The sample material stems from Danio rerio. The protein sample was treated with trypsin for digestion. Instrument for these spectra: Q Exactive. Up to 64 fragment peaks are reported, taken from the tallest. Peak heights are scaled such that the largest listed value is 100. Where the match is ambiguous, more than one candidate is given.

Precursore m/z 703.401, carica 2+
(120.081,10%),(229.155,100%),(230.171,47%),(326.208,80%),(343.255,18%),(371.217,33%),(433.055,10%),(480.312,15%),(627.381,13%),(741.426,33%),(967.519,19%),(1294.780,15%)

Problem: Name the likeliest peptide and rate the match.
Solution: (+229.16)-IHFNPELPPL
Match probability: 99%
Close rivals: none

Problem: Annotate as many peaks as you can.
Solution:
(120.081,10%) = F immonium,(229.155,100%) = y2,(230.171,47%) = tag ion,(326.208,80%) = y3,(343.255,18%) = b1,(371.217,33%) = ?,(433.055,10%) = ?,(480.312,15%) = b2,(627.381,13%) = b3,(741.426,33%) = b4,(967.519,19%) = b6,(1294.780,15%) = ?

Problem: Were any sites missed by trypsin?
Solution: No missed cleavages.